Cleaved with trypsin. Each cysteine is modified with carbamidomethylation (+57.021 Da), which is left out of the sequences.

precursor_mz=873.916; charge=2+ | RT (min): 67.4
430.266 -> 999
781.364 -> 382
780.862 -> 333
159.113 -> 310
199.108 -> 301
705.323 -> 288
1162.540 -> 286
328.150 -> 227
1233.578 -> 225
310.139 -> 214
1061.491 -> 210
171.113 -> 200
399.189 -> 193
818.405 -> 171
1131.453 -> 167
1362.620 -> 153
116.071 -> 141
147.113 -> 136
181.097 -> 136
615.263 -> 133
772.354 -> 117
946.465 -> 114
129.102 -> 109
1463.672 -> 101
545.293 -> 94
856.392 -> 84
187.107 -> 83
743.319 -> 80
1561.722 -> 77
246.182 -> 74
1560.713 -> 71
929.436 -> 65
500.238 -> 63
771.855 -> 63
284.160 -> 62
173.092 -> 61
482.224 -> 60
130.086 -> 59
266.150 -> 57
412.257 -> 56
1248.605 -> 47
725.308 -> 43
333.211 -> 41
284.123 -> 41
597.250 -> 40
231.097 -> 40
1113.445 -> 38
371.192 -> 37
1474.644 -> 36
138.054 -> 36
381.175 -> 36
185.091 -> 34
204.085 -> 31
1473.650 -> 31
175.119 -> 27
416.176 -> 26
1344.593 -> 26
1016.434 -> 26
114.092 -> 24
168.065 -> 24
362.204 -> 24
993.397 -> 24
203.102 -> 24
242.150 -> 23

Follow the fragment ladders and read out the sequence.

Converting the precursor at m/z 873.916 (2+) to neutral mass gives 1745.817 Da.

y series | from C-terminus | start H2O + H+ (19.018):
y1 147.113: +128.095 = K
y2 246.182: +99.069 = V
y3 333.211: +87.029 = S
y4 430.266: +97.055 = P
y5 545.293: +115.027 = D
y6 705.323: +160.030 = C(+57.02)
y7 818.405: +113.082 = L/I
y8 946.465: +128.060 = Q
y9 1061.491: +115.026 = D
y10 1162.540: +101.049 = T
y11 1233.578: +71.038 = A
y12 1362.620: +129.042 = E
y13 1463.672: +101.052 = T
y14 1560.713: +97.041 = P
Step from the final y ion to the whole peptide (MH+): 186.11 = a gap that may be S + V (this step gives no order)

In the b series, reading runs from the N-terminus and begins at a proton (1.007):
b2 187.107: +186.100 = a gap that may be S + V (this step gives no order)
b3 284.160: +97.053 = P

Partial sequence: <gap 186.100>PTEATDQLCDPSVK. Mass does not tell L from I, so L stands for either.

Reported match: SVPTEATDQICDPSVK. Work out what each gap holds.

Gap 186.100 -> SV (186.100)
Its calculated mass is 1745.814 Da, and the precursor gives 1745.817.

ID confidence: 99%
Explained peaks: {"129.102": "y(1)-H2O", "130.086": "y(1)-NH3", "147.113": "y(1)", "159.113": "a(2)", "171.113": "PT-CO internal", "173.092": "AT internal", "181.097": "PT-H2O internal", "185.091": "PS internal", "187.107": "b(2)", "199.108": "PT internal", "203.102": "TE-CO internal", "231.097": "TE internal", "242.150": "QI internal", "246.182": "y(2)", "266.150": "b(3)-H2O", "284.160": "b(3)", "310.139": "PTE-H2O internal", "328.150": "PTE internal", "333.211": "y(3)", "399.189": "PTEA internal", "412.257": "y(4)-H2O", "416.176": "ATDQ internal", "430.266": "y(4)", "500.238": "PTEAT internal", "545.293": "y(5)", "615.263": "PTEATD internal", "705.323": "y(6)", "771.855": "y(14)-H2O++", "772.354": "y(14)-NH3++", "780.862": "y(14)++", "781.364": "y(14)++ 13C", "818.405": "y(7)", "946.465": "y(8)", "1061.491": "y(9)", "1162.540": "y(10)", "1233.578": "y(11)", "1362.620": "y(12)", "1463.672": "y(13)", "1560.713": "y(14)", "1561.722": "y(14) 13C"}